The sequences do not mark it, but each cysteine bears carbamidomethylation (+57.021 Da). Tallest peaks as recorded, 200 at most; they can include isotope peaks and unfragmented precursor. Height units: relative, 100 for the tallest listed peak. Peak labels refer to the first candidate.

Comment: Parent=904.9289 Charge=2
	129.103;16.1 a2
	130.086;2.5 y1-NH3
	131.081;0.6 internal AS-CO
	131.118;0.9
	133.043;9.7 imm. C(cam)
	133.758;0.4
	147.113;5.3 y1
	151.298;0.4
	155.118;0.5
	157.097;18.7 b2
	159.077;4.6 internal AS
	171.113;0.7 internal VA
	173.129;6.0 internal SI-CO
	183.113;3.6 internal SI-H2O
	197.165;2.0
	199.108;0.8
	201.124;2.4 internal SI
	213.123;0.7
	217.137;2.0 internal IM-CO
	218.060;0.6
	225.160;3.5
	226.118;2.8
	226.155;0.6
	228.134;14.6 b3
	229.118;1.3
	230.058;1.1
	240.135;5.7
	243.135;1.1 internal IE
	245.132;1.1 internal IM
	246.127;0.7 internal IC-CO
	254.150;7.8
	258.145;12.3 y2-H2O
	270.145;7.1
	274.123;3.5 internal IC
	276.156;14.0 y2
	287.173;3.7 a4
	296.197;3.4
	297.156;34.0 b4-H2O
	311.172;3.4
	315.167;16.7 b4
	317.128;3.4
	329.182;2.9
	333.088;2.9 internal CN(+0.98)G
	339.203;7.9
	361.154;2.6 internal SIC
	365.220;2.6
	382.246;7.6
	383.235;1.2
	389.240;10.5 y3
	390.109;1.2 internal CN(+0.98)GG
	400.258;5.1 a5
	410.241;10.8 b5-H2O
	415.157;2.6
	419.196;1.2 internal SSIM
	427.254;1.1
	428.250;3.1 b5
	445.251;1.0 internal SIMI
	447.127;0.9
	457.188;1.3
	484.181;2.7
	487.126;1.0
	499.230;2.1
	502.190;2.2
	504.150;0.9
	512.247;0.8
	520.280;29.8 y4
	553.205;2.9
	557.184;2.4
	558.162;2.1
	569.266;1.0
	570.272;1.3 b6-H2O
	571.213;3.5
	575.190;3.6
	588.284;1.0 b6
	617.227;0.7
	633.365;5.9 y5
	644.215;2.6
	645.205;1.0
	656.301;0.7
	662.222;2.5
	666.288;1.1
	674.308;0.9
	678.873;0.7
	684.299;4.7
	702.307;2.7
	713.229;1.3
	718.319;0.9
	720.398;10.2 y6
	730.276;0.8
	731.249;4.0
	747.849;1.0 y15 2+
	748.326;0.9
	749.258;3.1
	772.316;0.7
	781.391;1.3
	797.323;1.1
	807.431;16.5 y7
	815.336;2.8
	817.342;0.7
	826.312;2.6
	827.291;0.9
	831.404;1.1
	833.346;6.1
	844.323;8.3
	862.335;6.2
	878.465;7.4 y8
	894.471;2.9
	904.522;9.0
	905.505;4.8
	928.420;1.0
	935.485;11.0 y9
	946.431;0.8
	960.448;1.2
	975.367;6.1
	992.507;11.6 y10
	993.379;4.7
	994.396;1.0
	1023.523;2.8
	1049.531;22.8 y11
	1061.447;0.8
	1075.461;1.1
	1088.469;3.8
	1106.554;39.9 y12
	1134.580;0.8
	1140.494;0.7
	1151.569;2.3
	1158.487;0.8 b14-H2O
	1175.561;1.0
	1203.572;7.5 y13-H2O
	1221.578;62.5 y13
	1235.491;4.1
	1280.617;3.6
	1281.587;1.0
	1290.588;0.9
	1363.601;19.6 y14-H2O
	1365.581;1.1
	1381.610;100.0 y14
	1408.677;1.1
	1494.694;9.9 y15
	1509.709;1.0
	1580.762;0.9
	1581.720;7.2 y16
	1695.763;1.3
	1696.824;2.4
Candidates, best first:
1) GVASICN(+0.98)GGGGASSIMIEK: almost certain
Modifications: deamidation on N7 | Formula: C73H125N21O28S2 | Monoisotopic mass: 1807.8444 Da | Error: -0.7 ppm | Matched intensity: 72% | Measured neutral mass: 1807.843 Da

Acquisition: Species listed for the study: Spodoptera frugiperda and Trichoplusia ni. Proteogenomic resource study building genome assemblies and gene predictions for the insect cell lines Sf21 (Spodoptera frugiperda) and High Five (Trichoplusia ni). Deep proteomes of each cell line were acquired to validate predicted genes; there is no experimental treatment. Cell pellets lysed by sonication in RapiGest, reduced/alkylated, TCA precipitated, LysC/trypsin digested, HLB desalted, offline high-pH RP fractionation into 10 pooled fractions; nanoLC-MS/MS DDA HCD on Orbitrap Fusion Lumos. Peptides were generated by digestion with trypsin. The peak lists were processed by MaxQuant, which moves fragments of known charge to their 1+ m/z.